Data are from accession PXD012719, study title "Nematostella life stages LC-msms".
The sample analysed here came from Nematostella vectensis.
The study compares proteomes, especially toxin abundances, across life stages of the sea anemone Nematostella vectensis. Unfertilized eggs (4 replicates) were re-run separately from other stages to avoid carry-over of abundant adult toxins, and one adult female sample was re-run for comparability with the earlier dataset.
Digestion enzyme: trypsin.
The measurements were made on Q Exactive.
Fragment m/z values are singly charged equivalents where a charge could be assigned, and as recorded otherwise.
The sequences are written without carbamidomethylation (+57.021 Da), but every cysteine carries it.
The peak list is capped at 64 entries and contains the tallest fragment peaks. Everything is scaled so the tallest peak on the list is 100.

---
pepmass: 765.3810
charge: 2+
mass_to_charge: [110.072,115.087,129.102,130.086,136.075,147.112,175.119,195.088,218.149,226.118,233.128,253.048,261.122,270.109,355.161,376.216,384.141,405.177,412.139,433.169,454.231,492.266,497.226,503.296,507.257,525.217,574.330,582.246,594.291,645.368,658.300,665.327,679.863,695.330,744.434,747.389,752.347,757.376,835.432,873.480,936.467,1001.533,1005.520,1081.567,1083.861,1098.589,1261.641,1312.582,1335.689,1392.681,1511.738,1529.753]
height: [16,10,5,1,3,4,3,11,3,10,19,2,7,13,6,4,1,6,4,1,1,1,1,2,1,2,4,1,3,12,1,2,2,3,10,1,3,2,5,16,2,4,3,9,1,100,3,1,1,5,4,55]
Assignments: 110.072 (immonium H), 129.102 (y1-H2O), 130.086 (y1-NH3), 147.112 (y1), 195.088 (b2), 218.149 (y2), 376.216 (y4), 384.141 (a4), 412.139 (b4), 497.226 (a5), 507.257 (y5), 525.217 (b5), 582.246 (b6), 594.291 (y6), 665.327 (y7), 695.330 (b7), 752.347 (b8), 835.432 (y9), 936.467 (b10), 1005.520 (y11), 1261.641 (y13-NH3), 1335.689 (y14), 1392.681 (y15), 1529.753 (precursor)
ID: HGGCLGLGLASMGTAK 99%
Modifications: only the fixed ones
Elemental formula: C63H108N20O20S2
Mass error: -1.0 ppm
Intensity explained: 35%
Cleavages seen: 13 of 15
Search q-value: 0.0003
Source protein: 26S proteasome non-ATPase regulatory subunit 1 (NEMVEDRAFT_v1g193603, A7SUA4)
Location: 485-500
Measured neutral mass: 1528.747 Da
Order taken from the database: G3-C4, G13-T14